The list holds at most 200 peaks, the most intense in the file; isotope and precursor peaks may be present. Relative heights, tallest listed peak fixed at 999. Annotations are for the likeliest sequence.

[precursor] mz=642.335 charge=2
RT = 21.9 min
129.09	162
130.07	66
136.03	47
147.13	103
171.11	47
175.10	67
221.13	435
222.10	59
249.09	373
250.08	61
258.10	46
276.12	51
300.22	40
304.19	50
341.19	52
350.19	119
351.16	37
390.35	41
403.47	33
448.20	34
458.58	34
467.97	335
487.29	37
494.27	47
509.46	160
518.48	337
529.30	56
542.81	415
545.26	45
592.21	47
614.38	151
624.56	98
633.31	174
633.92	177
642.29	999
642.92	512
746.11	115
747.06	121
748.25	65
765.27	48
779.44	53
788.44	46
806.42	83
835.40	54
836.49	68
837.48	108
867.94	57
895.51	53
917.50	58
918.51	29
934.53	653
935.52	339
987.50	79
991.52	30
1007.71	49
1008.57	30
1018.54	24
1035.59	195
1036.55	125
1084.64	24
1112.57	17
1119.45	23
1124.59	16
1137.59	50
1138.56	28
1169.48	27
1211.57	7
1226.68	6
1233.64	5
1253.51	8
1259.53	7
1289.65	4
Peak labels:
y1: 147.13
y2: 276.12
y4: 545.26
y6: 837.48
y7: 934.53
y7^2+: 467.97
y8: 1035.59
y8^2+: 518.48
b2: 249.09
b3: 350.19
b7: 895.51
b7^2+: 448.20
b8: 1008.57
b9: 1137.59
y1-H2O: 129.09
y2-H2O: 258.10
y7-NH3: 917.50
y8-NH3: 1018.54
y8-H2O^2+: 509.46
b5-H2O: 592.21
b8-NH3: 991.52
b9-H2O: 1119.45
a2: 221.13
p-H2O^2+: 633.31
Y immonium: 136.03
b3 isotope: 351.16
y7-NH3 isotope: 918.51
y7 isotope: 935.52
y8 isotope: 1036.55
b9 isotope: 1138.56
Putative IDs:
- TFTPYERLEK (prob. 99%)
Modified residues: none
Elemental formula: C59H90N14O18
Matched intensity: 51%
Order taken from the database: T1-F2, Y5-E6

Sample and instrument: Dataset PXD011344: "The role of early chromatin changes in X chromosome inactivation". Sample origin: Mus musculus. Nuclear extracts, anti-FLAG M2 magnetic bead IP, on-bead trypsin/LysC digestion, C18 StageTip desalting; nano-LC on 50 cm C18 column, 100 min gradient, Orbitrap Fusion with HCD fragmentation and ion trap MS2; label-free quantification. Recorded for this sample: strain: TX1072 female embryonic stem cell line or derived clone; material: embryonic stem cell nuclear extract; extract: anti-FLAG immunoprecipitation, on-bead digest. Proteolysis: trypsin. Instrument = Orbitrap Fusion; fragmentation = HCD. Fragment masses are of low resolution, good to about 0.5 m/z.